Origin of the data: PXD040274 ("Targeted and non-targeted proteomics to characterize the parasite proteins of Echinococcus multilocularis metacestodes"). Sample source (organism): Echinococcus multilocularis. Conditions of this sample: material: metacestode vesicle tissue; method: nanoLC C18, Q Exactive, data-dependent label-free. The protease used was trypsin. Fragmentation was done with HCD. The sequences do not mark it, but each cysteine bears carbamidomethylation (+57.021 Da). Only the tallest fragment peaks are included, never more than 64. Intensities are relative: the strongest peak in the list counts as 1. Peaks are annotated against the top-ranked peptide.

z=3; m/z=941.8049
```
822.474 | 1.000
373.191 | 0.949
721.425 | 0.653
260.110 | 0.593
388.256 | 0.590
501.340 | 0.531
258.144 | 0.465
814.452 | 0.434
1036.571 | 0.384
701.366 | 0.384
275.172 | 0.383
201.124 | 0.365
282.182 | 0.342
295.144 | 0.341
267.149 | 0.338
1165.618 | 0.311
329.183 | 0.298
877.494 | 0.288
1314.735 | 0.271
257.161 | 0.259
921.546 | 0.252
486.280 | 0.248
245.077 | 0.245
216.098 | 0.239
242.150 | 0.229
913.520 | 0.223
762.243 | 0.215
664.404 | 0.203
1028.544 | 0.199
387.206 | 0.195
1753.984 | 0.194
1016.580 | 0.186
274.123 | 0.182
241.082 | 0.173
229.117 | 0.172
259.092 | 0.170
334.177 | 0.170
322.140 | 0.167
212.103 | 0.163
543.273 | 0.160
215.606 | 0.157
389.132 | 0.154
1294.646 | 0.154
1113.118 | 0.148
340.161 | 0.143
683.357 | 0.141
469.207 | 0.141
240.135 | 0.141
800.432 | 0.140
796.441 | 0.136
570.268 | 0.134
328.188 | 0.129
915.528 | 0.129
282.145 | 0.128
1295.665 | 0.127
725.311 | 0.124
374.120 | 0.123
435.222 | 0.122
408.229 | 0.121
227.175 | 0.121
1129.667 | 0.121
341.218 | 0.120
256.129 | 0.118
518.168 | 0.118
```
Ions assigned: 275.172 y2, 388.256 y3, 501.340 y4, 664.404 y5, 721.425 y6, 822.474 y7, 921.546 y8, 1036.571 y9, 1165.618 y10, 1294.646 y11, 260.110 b2, 373.191 b3, 486.280 b4, 701.366 b6, 814.452 b7, 913.520 b8, 1028.544 b9, 257.161 y2-H2O, 258.144 y2-NH3, 683.357 b6-H2O, 796.441 b7-H2O, 201.124 int IS, 216.098 int SQ, 227.175 int LI, 229.117 int DI, 241.082 int EE-H2O, 242.150 int QL, 245.077 int DE, 259.092 int EE, 274.123 int CL, 322.140 int TGY, 328.188 int LVD, 329.183 int ISQ, 334.177 int GYL, 341.218 int QLV, 374.120 int DEE, 387.206 int CLI, 389.132 int SGDE, 435.222 int TGYL
Peptide matches: {"VCLISQLVDISGDEEEDVTGYLLQK": "very strong, 99%"}
PTMs: only the fixed ones
Formula: C122H199N29O45S
Calculated monoisotopic mass: 2822.3896 Da
Precursor mass error: +1.2 ppm
Share of listed intensity explained: 73%
Backbone bonds with an ion: 17 of 24
Protein match: Ubiquitin protein ligase BRE1 (EmuJ_000836300, A0A068YBV6)
Location: 728-752
Precursor neutral mass: 2822.393 Da